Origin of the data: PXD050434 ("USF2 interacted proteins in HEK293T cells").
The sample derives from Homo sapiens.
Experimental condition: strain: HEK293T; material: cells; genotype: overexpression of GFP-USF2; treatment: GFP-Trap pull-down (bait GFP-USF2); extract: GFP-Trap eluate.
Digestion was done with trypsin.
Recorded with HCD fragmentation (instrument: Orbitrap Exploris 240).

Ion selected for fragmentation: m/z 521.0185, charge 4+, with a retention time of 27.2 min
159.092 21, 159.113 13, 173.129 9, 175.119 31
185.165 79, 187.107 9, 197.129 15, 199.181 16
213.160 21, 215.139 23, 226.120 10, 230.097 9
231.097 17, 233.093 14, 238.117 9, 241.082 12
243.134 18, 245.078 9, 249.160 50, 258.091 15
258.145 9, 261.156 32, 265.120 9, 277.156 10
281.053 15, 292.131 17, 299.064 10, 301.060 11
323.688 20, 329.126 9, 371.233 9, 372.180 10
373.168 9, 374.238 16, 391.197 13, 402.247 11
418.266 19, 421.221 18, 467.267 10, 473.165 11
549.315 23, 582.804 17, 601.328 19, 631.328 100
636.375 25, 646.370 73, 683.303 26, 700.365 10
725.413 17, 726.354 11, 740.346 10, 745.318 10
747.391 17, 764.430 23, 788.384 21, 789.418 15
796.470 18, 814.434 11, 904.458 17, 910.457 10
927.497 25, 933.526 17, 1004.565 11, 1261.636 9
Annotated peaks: 159.11 (y3²⁺); 418.27 (y4); 796.47 (y8); 933.53 (y9); 467.27 (y9²⁺); 1004.57 (y10); 582.80 (y11²⁺); 1261.64 (y12); 631.33 (y12²⁺); 421.22 (y12³⁺); 213.16 (b2); 185.17 (a2); 258.15 (int(VTG)); 329.13 (int(PC(cam)A)); 372.18 (int(LEE))
Best hit: VLEEYSVPC(cam)AHAAHVTGLK
How sure: strong, 90%
Modifications: carbamidomethylation on C9 | Chemical formula: C92H145N25O28S | Calculated mass: 2080.0412 Da | Precursor mass error: +1.8 ppm | Matched intensity: 30% | Cleavages seen: 8 of 18 | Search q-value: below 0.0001 | Neutral mass: 2080.045 Da